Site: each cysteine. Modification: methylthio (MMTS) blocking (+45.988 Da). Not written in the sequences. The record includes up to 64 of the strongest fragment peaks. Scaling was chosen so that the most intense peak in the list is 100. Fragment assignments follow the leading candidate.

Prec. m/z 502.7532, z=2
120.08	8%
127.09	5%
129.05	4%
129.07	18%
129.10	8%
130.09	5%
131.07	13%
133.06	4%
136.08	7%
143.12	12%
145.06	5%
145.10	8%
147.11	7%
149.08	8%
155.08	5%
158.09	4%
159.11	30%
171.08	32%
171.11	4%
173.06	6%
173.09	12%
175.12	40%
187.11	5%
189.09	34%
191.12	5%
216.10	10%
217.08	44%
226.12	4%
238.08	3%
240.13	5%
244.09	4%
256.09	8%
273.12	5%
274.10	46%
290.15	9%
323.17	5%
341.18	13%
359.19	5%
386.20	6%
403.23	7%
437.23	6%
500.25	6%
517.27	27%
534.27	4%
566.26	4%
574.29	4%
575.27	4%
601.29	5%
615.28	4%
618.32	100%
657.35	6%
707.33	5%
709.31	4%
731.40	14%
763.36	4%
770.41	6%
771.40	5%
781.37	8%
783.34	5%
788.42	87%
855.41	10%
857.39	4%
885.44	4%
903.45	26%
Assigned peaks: 175.12 (y1), 290.15 (y2), 403.23 (y3), 517.27 (y4), 618.32 (y5), 731.40 (y6), 788.42 (y7), 903.45 (y8), 217.08 (b2), 274.10 (b3), 158.09 (y1-NH3), 273.12 (y2-NH3), 386.20 (y3-NH3), 500.25 (y4-NH3), 601.29 (y5-NH3), 770.41 (y7-H2O), 771.40 (y7-NH3), 885.44 (y8-H2O), 256.09 (b3-H2O), 189.09 (a2), 143.12 (int(GL-CO)), 145.06 (int(DG-CO)), 171.11 (int(GL)), 173.06 (int(DG)), 216.10 (int(TN))
Top candidate: TDGLTNLDR
Conf.: 99%
Modified residues: none; Formula: C40H69N13O17; Share of listed intensity explained: 64%; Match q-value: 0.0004; Protein: Ribulose bisphosphate carboxylase large chain (rbcL, P06292); Position in protein: 71-79; Peptide ends: one end was not made by the enzyme; Residues whose order the peaks leave open: none

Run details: Origin (species): Marchantia polymorpha. Proteins were subjected to digestion with trypsin. Instrument used: Orbitrap Exploris 480. Fragmentation used: HCD.